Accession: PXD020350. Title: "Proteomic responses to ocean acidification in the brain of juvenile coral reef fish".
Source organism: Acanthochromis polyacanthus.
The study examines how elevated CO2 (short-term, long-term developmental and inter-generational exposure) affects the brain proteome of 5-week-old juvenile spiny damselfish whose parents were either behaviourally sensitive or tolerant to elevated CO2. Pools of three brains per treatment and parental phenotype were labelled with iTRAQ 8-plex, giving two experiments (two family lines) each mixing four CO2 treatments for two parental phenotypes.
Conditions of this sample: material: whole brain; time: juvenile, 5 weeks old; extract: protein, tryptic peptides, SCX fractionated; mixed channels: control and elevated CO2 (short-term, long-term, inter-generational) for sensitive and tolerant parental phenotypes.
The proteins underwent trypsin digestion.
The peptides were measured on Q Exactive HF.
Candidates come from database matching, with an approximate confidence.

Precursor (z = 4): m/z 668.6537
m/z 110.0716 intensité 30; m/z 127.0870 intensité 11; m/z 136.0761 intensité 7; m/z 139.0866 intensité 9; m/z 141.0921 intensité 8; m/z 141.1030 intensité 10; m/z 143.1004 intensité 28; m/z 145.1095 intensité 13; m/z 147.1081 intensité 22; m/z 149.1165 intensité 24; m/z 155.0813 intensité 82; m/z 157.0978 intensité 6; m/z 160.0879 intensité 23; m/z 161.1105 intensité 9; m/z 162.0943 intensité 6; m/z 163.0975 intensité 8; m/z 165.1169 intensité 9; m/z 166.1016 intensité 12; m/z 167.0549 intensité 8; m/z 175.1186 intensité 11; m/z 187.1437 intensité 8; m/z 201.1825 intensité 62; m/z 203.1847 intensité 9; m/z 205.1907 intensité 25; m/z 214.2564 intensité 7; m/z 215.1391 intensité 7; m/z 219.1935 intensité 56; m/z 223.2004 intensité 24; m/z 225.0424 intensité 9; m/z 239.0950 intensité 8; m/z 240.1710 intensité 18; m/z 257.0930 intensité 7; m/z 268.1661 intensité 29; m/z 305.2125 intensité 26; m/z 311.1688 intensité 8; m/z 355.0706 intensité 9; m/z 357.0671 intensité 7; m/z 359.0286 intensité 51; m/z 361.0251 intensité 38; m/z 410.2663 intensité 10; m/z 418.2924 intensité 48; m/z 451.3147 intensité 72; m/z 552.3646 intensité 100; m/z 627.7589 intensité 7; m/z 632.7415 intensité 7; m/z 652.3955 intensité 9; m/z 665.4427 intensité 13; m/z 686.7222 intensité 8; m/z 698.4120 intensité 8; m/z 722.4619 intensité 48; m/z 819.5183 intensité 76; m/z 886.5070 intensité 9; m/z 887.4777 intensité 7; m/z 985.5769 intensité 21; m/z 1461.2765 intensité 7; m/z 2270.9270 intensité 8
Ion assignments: 451.31 y1, 552.36 y2, 665.44 y3, 722.46 y4, 819.52 y5, 410.27 y5^2+, 418.29 b1, 652.40 b3, 886.51 b5, 985.58 b6, 698.41 b10-NH3^2+, 268.17 internal LPG, 110.07 Imm-H, 305.21 intact tag
Leading candidate: (+304.21)-IFSPHVVNLTLVDLPGITK(+304.21)
Match probability: 99%
Modifications: an iTRAQ 8-plex tag on the N-terminus and an iTRAQ 8-plex tag on K19 | Error: -2.9 ppm | Explained intensity: 41% | Cleavages seen: 9 of 18